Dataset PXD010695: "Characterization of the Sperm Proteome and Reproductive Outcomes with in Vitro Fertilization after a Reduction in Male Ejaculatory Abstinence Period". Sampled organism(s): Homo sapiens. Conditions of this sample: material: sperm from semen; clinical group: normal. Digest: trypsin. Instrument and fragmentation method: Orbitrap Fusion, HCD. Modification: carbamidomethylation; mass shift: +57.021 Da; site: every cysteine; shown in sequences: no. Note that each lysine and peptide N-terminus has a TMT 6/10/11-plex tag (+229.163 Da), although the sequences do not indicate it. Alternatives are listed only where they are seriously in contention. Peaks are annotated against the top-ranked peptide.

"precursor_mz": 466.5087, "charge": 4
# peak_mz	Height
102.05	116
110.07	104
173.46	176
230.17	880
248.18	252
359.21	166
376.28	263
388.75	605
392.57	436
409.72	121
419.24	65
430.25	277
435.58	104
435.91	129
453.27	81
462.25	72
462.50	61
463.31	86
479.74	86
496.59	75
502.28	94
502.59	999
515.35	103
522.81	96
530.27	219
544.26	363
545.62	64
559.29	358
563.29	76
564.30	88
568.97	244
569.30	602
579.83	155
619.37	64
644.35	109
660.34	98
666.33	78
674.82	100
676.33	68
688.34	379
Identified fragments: 376.28 y1, 388.75 y4++, 453.27 y5++, 392.57 y7+++, 435.58 y8+++, 502.28 y10+++, 359.21 b1, 430.25 b2, 559.29 b3, 688.34 b4, 479.74 b6++, 544.26 b7++, 666.33 b9++, 496.59 b10+++, 515.35 y2-NH3, 522.81 y6-NH3++, 579.83 y7-NH3++, 644.35 y8-NH3++, 660.34 a4, 462.25 p-NH3++++, 530.27 internal-REPF, 102.05 imm. E, 230.17 intact tag, 435.91 y8+++ iso1, 462.50 p-NH3++++ iso1
Possible identities:
#1 EAEENREPFRK, almost certain, 99%
Calculated mass: 1862.0052 Da; From protein: Phospholipid-transporting ATPase IC (ATP8B1, O43520); Measured neutral mass: 1862.006 Da; Residues the ladder does not order: N5-R6, P8-F9